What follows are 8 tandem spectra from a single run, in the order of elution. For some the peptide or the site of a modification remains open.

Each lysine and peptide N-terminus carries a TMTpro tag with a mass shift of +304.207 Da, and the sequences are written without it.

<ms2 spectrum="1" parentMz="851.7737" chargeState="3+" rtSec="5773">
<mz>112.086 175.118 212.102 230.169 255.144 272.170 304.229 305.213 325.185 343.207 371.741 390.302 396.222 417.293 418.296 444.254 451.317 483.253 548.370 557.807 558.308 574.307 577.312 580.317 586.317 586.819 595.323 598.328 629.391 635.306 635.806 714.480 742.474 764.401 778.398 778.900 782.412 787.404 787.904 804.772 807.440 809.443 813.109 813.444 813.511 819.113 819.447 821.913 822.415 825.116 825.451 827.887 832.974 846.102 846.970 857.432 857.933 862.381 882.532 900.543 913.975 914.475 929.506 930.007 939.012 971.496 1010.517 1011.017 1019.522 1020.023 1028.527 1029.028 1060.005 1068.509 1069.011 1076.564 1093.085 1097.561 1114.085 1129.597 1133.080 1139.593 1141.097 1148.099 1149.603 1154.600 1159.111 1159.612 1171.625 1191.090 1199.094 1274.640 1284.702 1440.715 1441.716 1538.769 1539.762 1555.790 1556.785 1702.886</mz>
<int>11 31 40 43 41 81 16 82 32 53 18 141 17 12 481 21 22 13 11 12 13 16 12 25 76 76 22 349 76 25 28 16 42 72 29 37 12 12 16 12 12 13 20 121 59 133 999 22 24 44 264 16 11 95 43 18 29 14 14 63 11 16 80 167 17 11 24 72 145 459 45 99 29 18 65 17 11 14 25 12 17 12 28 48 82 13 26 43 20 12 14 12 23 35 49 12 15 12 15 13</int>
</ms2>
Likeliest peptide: LPNLASPSAEGPPRPS[+79.9663]PGTAPR - 0.98
Fragment ions: y1 = 175.118, y2 = 272.170, y3 = 343.207, y4 = 444.254, y6 = 598.328, y8 = 862.381, y12^2+ = 635.306, y21^2+ = 1068.509, b1 = 418.296, b3 = 629.391, b4 = 742.474, b5 = 813.511, b6 = 900.543, b10 = 1284.702, y2-NH3 = 255.144, y6-H2O = 580.317, y8-H3PO4 = 764.401, y11-H3PO4^2+ = 557.807, y12-H3PO4 = 1171.625, y12-H3PO4^2+ = 586.317, y16-H3PO4 = 1555.790, y16-H3PO4^2+ = 778.398, y17-H3PO4^2+ = 821.913, y18-H3PO4^2+ = 857.432, y19-H3PO4^2+ = 913.975, y21-H3PO4^2+ = 1019.522, y21-NH3^2+ = 1060.005, b6-H2O = 882.532, b16-H3PO4^2+ = 929.506, a1 = 390.302, a4 = 714.480, prec-H3PO4^3+ = 819.113, prec-NH3^3+ = 846.102, internal PNL = 325.185, internal PNLA = 396.222, internal PNLAS = 483.253, R-NH3 immonium = 112.086, cleaved tag = 305.213, y11-H3PO4^2+ isotope = 558.308, y12-H3PO4^2+ isotope = 586.819, y12^2+ isotope = 635.806, y16-H3PO4^2+ isotope = 778.900, y17-H3PO4^2+ isotope = 822.415, y18-H3PO4^2+ isotope = 857.933, y19-H3PO4^2+ isotope = 914.475, b16-H3PO4^2+ isotope = 930.007, y16-H3PO4 isotope = 1556.785

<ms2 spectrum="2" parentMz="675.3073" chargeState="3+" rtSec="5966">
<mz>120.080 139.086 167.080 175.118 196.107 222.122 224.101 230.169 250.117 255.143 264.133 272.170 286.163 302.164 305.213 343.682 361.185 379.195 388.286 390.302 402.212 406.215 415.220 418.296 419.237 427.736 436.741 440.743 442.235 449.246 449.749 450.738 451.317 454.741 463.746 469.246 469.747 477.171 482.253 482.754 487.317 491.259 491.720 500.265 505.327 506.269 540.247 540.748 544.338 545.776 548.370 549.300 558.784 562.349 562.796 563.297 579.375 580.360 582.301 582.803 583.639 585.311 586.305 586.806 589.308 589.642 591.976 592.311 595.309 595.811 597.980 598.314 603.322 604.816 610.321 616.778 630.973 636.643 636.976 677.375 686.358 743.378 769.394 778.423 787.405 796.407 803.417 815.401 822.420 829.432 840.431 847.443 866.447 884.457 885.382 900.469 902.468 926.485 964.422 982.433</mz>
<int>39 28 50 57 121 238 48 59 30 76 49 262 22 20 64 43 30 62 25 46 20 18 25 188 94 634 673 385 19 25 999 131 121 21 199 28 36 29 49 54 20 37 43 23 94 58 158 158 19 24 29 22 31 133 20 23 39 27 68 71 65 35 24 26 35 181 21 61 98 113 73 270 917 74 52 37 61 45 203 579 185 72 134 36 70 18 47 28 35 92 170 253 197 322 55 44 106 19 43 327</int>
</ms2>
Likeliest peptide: LSGDTS[+79.9663]PPTT[+79.9663]PSFPR - 0.98
Fragment ions: y1 = 175.118, y2 = 272.170, y3 = 419.237, y4 = 506.269, y5 = 603.322, y5^2+ = 302.164, y7 = 885.382, y8 = 982.433, y8^2+ = 491.720, y9^2+ = 540.247, b1 = 418.296, b2 = 505.327, b3 = 562.349, b4 = 677.375, b5 = 778.423, y2-NH3 = 255.143, y3-NH3 = 402.212, y5-H2O = 585.311, y6-H3PO4 = 686.358, y6-H3PO4^2+ = 343.682, y7-H3PO4 = 787.405, y8-H3PO4 = 884.457, y8-H2O = 964.422, y9-H3PO4^2+ = 491.259, b2-H2O = 487.317, b3-H2O = 544.338, b6-H3PO4 = 847.443, a1 = 390.302, internal PPTT[+79.9663] = 477.171, F immonium = 120.080, cleaved tag = 305.213, y9^2+ isotope = 540.748

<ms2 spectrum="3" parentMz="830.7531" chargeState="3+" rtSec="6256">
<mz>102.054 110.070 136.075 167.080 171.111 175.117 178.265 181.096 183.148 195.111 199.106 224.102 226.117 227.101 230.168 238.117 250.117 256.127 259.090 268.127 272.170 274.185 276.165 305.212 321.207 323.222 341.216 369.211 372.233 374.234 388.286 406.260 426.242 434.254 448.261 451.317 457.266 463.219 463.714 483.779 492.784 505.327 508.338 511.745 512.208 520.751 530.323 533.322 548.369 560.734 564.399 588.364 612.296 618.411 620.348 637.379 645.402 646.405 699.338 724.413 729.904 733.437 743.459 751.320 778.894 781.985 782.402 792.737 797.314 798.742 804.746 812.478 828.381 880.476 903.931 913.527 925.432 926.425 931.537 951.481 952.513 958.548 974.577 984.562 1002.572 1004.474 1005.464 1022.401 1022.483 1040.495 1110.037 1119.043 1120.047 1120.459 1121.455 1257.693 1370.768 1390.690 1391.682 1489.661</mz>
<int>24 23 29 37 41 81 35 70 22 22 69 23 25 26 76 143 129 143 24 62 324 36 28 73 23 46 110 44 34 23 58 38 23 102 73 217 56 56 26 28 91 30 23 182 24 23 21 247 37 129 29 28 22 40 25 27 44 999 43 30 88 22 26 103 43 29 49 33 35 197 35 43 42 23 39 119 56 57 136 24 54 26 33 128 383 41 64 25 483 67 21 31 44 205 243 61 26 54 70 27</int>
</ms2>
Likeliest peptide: EVLPSTAPTGIPPETQES[+79.9663]PR - 0.95
Fragment ions: y1 = 175.117, y2 = 272.170, y6 = 797.314, y8^2+ = 512.208, y9 = 1120.459, y9^2+ = 560.734, b1 = 434.254, b2 = 533.322, b3 = 646.405, b4 = 743.459, b6 = 931.537, b7 = 1002.572, b10 = 1257.693, b11 = 1370.768, y6-H3PO4 = 699.338, y7-H3PO4 = 828.381, y8-H3PO4 = 925.432, y8-H3PO4^2+ = 463.219, y9-H3PO4 = 1022.483, y9-H3PO4^2+ = 511.745, y13-H3PO4 = 1390.690, b5-H2O = 812.478, b6-H2O = 913.527, b7-H2O = 984.562, a1 = 406.260, a2 = 505.327, a3 = 618.411, a7 = 974.577, internal GI = 171.111, internal PT-H2O = 181.096, internal PP = 195.111, internal PT = 199.106, internal PE = 227.101, internal PTG-H2O = 238.117, internal PTG = 256.127, internal PTGI = 369.211, E immonium = 102.054, cleaved tag = 305.212, y9 isotope = 1121.455, y13-H3PO4 isotope = 1391.682

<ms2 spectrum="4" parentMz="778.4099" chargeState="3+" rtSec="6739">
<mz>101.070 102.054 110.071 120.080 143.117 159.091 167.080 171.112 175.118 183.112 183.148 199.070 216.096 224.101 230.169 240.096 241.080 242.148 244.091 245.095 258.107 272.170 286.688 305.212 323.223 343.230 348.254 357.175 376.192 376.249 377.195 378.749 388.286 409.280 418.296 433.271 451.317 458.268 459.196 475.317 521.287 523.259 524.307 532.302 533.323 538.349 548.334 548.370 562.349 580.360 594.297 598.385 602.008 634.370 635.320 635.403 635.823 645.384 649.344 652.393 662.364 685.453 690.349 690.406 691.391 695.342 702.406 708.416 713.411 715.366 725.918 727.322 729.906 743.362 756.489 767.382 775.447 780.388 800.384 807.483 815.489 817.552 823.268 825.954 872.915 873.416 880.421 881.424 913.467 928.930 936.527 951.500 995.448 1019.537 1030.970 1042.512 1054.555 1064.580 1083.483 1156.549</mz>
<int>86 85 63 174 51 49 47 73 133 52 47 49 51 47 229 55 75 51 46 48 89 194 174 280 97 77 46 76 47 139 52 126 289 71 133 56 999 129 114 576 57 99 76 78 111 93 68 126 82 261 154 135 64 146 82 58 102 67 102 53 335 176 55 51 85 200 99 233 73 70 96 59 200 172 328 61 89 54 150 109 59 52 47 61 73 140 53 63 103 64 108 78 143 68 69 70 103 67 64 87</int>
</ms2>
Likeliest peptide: SS[+79.9663]AIGIENIQEVQEK - 0.85; else S[+79.9663]SAIGIENIQEVQEK - 0.10
Fragment ions (top candidate): y1 = 451.317, y2 = 580.360, y3 = 708.416, y4 = 807.483, y5 = 936.527, y6 = 1064.580, b4 = 743.362, b5 = 800.384, b6 = 913.467, b7 = 1042.512, b8 = 1156.549, y2-H2O = 562.349, y3-H2O = 690.406, y3-NH3 = 691.391, b3-H3PO4 = 532.302, b4-H3PO4 = 645.384, b5-H3PO4 = 702.406, b6-H3PO4 = 815.489, a4 = 715.366, internal AIG = 242.148, internal IEN = 357.175, Q immonium = 101.070, E immonium = 102.054, cleaved tag = 305.212

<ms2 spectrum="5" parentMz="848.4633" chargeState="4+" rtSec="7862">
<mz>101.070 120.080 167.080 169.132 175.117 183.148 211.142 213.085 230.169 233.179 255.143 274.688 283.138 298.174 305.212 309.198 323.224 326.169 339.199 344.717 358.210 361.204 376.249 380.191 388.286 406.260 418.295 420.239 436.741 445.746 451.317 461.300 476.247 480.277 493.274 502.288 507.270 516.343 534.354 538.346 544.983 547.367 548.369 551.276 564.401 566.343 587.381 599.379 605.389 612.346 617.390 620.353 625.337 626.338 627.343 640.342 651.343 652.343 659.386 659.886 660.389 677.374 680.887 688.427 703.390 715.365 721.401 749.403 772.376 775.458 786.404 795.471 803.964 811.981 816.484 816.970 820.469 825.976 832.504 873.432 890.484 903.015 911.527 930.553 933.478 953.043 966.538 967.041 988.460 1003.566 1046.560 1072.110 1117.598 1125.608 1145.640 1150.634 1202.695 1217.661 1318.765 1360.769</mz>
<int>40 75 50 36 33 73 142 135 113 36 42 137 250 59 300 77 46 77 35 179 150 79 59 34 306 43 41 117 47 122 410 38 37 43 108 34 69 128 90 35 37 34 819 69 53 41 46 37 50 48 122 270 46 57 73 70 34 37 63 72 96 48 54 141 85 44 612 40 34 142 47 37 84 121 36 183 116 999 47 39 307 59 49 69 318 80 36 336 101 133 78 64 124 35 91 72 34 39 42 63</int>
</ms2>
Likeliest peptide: DSITPDIATKPGQPLFLDSAS[+79.9663]PK - 0.99
Fragment ions: y1 = 451.317, y2 = 548.369, y2^2+ = 274.688, y3 = 715.365, y4 = 786.404, y5 = 873.432, y6 = 988.460, y7^2+ = 551.276, b1 = 420.239, b2 = 507.270, b3 = 620.353, b4 = 721.401, b6 = 933.478, b7 = 1046.560, b8 = 1117.598, b10^2+ = 825.976, b12^2+ = 903.015, b13^2+ = 967.041, b15^2+ = 1072.110, b16^2+ = 1145.640, y3-H3PO4 = 617.390, y3-H3PO4^2+ = 309.198, y4-H3PO4 = 688.427, y4-H3PO4^2+ = 344.717, y5-H3PO4 = 775.458, y6-H3PO4 = 890.484, y6-H3PO4^2+ = 445.746, y7-H3PO4 = 1003.566, y7-H3PO4^2+ = 502.288, y8-H3PO4 = 1150.634, y10-H3PO4 = 1360.769, y10-H3PO4^2+ = 680.887, b4-H2O = 703.390, b10-H2O^2+ = 816.970, internal PL-CO = 183.148, internal PL = 211.142, internal PD = 213.085, internal PGQ = 283.138, internal PDI = 326.169, internal QPL = 339.199, internal PLF = 358.210, internal PGQP = 380.191, internal PGQPL = 493.274, internal TK-H2O = 516.343, internal TK = 534.354, internal KPG = 587.381, internal ATK = 605.389, internal PGQPLF = 640.342, internal PDIATK = 930.553, Q immonium = 101.070, F immonium = 120.080, cleaved tag = 305.212

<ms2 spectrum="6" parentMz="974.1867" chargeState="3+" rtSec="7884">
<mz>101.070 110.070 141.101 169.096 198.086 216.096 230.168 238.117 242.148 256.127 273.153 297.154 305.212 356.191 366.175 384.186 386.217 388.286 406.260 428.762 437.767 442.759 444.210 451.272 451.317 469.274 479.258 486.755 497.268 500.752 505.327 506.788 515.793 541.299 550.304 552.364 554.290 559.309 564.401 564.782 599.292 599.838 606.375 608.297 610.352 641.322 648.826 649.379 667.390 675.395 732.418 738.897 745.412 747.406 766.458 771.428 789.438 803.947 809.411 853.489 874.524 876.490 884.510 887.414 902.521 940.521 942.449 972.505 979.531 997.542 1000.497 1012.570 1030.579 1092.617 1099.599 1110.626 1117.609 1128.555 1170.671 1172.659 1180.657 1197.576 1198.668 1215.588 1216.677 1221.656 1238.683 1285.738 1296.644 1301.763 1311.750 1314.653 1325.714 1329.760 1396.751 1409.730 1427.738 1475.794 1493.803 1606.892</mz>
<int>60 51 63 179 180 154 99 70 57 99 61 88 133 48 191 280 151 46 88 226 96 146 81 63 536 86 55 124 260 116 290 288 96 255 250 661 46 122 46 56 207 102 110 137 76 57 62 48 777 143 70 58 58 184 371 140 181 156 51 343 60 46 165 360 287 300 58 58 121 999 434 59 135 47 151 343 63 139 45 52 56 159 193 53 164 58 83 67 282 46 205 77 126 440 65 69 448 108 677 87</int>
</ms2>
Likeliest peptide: TVTS[+79.9663]GGIQSVLPASQLGSSVDTK - 0.95
Fragment ions: y1 = 451.317, y2 = 552.364, y3 = 667.390, y4 = 766.458, y5 = 853.489, y6 = 940.521, y7 = 997.542, y8 = 1110.626, y9 = 1238.683, y10 = 1325.714, y11 = 1396.751, y12 = 1493.803, y12^2+ = 747.406, y13 = 1606.892, y13^2+ = 803.947, b1 = 406.260, b2 = 505.327, b3 = 606.375, b6 = 887.414, b7 = 1000.497, b8 = 1128.555, b9 = 1215.588, b10 = 1314.653, b11 = 1427.738, y3-H2O = 649.379, y7-H2O = 979.531, y8-H2O = 1092.617, y9-NH3 = 1221.656, y12-H2O = 1475.794, y12-NH3^2+ = 738.897, b4-H3PO4 = 675.395, b5-H3PO4 = 732.418, b6-H3PO4 = 789.438, b7-H3PO4 = 902.521, b8-H3PO4 = 1030.579, b9-H3PO4 = 1117.609, b9-H2O = 1197.576, b10-H3PO4 = 1216.677, b10-H2O = 1296.644, b11-H3PO4 = 1329.760, b11-H2O = 1409.730, a7 = 972.505, internal PA-CO = 141.101, internal PA = 169.096, internal QS-H2O = 198.086, internal QS = 216.096, internal PAS-H2O = 238.117, internal IQ = 242.148, internal PAS = 256.127, internal GGIQ = 356.191, internal PASQ = 384.186, internal PASQL = 497.268, internal PASQLG = 554.290, Q immonium = 101.070, cleaved tag = 305.212

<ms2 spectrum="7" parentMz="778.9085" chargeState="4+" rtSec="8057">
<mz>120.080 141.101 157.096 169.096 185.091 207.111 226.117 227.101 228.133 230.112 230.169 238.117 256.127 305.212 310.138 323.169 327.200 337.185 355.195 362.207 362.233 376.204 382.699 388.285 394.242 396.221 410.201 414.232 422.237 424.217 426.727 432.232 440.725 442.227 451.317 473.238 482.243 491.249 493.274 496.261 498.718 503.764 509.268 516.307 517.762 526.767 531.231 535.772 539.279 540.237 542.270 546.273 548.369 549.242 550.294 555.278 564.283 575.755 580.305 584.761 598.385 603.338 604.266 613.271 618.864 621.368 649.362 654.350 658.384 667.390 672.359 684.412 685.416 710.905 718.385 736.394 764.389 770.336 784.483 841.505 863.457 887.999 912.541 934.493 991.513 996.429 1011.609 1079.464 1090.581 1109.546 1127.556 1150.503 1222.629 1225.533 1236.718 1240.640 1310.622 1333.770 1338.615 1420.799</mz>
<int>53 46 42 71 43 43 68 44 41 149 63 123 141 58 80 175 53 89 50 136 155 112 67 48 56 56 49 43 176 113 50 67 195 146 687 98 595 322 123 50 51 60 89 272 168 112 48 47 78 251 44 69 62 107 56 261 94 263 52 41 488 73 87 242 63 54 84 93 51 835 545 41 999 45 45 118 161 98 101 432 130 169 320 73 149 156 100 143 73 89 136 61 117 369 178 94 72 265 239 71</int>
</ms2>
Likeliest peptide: GPGSS[+79.9663]PETAGIPASVSPPQVAGVSFK - 0.95
Fragment ions: y1 = 451.317, y2 = 598.385, y3 = 685.416, y4 = 784.483, y5 = 841.505, y6 = 912.541, y7 = 1011.609, y9 = 1236.718, y9^2+ = 618.864, y10 = 1333.770, y10^2+ = 667.390, y11 = 1420.799, y11^2+ = 710.905, y15^2+ = 887.999, b1 = 362.233, b3 = 516.307, b4 = 603.338, b5 = 770.336, b7 = 996.429, b10 = 1225.533, b11 = 1338.615, y10-H2O^2+ = 658.384, b5-H3PO4 = 672.359, b8-H2O = 1079.464, b9-H2O = 1150.503, b10-H3PO4 = 1127.556, b11-H3PO4 = 1240.640, a11 = 1310.622, internal PA-CO = 141.101, internal GV = 157.096, internal PA = 169.096, internal SP = 185.091, internal PQ = 226.117, internal PE = 227.101, internal QV = 228.133, internal TAG = 230.112, internal PAS-H2O = 238.117, internal PAS = 256.127, internal PPQ = 323.169, internal VAGV = 327.200, internal PASV = 355.195, internal PQVA = 396.221, internal SPPQ = 410.201, internal PPQV = 422.237, internal PASVS = 442.227, internal PPQVA = 493.274, internal PASVSP = 539.279, internal PPQVAG = 550.294, F immonium = 120.080, cleaved tag = 305.212

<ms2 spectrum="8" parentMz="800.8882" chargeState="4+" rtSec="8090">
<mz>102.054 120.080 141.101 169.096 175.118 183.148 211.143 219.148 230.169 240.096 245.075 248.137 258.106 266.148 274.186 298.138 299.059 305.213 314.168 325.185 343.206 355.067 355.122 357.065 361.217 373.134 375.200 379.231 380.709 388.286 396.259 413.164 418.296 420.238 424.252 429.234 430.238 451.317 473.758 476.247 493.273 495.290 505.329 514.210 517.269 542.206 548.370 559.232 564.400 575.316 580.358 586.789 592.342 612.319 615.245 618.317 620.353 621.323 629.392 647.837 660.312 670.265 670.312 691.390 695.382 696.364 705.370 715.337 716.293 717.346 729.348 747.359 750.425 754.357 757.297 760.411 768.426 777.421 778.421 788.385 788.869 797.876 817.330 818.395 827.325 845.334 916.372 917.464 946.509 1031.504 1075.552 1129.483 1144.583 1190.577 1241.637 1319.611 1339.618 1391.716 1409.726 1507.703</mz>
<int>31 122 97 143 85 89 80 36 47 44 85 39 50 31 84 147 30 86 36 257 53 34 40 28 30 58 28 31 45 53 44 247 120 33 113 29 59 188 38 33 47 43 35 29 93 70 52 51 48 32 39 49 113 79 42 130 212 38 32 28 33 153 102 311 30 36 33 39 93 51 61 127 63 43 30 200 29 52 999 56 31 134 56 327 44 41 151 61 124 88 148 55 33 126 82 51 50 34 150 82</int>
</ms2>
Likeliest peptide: LSDASPAEDEQFVPAPLNVAETSSS[+79.9663]VR - 0.70; else LSDASPAEDEQFVPAPLNVAETSS[+79.9663]SVR - 0.30
Fragment ions (top candidate): y1 = 175.118, y2 = 274.186, y5 = 615.245, y6 = 716.293, y7 = 845.334, y8 = 916.372, y10 = 1129.483, y12 = 1339.618, y12^2+ = 670.312, y14 = 1507.703, y14^2+ = 754.357, b1 = 418.296, b2 = 505.329, b3 = 620.353, b4 = 691.390, b5 = 778.421, b7 = 946.509, b8 = 1075.552, b9 = 1190.577, b10 = 1319.611, y3-H3PO4 = 343.206, y4-H3PO4 = 430.238, y5-H3PO4 = 517.269, y6-H3PO4 = 618.317, y7-H3PO4 = 747.359, y7-H2O = 827.325, y8-H3PO4 = 818.395, y9-H3PO4 = 917.464, y10-H3PO4 = 1031.504, y11-H3PO4 = 1144.583, y12-H3PO4 = 1241.637, y12-H3PO4^2+ = 621.323, y14-H3PO4 = 1409.726, y14-H3PO4^2+ = 705.370, b5-H2O = 760.411, a5 = 750.425, internal PA-CO = 141.101, internal PA = 169.096, internal PL-CO = 183.148, internal PL = 211.143, internal EQ-H2O = 240.096, internal ED = 245.075, internal EQ = 258.106, internal PAP = 266.148, internal PAE = 298.138, internal PLN = 325.185, internal DEQ-H2O = 355.122, internal DEQ = 373.134, internal QFV = 375.200, internal PAPL = 379.231, internal PAED = 413.164, internal PLNV = 424.252, internal PAPLN = 493.273, internal PLNVA = 495.290, internal PAEDE = 542.206, internal PAPLNV = 592.342, internal PAEDEQ = 670.265, E immonium = 102.054, F immonium = 120.080, cleaved tag = 305.213

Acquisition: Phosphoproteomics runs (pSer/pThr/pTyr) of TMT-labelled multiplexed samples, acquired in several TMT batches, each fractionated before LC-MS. TMT-labelled peptides enriched for phosphopeptides (pS/pT/pY), fractionated, analysed by LC-MS with a 180 min gradient. Sample conditions: fraction: 5. The digest was prepared with trypsin. For these spectra the fragmentation method was HCD.